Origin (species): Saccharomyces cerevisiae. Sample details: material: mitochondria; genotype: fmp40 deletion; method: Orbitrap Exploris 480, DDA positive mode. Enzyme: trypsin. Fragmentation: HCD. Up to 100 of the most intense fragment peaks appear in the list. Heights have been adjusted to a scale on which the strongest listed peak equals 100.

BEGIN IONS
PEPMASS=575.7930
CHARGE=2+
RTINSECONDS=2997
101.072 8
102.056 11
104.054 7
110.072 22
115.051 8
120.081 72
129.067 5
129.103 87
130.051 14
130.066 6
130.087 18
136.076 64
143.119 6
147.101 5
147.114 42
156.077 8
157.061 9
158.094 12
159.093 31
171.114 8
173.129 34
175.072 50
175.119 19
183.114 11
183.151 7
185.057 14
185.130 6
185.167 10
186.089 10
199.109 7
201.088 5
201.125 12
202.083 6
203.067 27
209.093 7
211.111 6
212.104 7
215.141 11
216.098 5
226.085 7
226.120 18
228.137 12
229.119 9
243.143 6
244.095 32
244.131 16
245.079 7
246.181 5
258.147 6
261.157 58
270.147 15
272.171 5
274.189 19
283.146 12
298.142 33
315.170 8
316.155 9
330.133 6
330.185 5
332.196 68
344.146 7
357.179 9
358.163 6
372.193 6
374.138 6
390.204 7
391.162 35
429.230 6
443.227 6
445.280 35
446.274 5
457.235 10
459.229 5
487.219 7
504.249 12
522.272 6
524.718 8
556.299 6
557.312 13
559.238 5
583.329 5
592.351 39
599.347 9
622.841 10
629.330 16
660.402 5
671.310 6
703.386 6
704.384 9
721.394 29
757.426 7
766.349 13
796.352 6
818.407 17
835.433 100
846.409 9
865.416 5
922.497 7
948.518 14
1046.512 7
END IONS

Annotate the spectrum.
147.11 is y1+, 261.16 is y2+, 332.20 is y3+, 445.28 is y4+, 592.35 is y5+, 721.39 is y6+, 835.43 is y7+, 948.52 is y8+, 203.07 is b2+, 316.16 is b3+, 559.24 is b5+, 129.10 is y1-H2O+, 130.09 is y1-NH3+, 244.13 is y2-NH3+, 315.17 is y3-NH3+, 703.39 is y6-H2O+, 818.41 is y7-NH3+, 185.06 is b2-H2O+, 298.14 is b3-H2O+, 175.07 is a2+, 158.09 is internal-AN-CO, 173.13 is internal-SI-CO, 183.11 is internal-SI-H2O, 185.13 is internal-LA, 186.09 is internal-AN, 201.13 is internal-SI, 216.10 is internal-NE-CO, 226.09 is internal-NE-H2O, 228.14 is internal-IN, 244.10 is internal-NE, 357.18 is internal-INE, 372.19 is internal-EFL-H2O, 390.20 is internal-EFL, 391.16 is internal-NEF, 504.25 is internal-INEF, 102.06 is Imm-E, 120.08 is Imm-F

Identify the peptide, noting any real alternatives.
- DSINEFLANK | 99%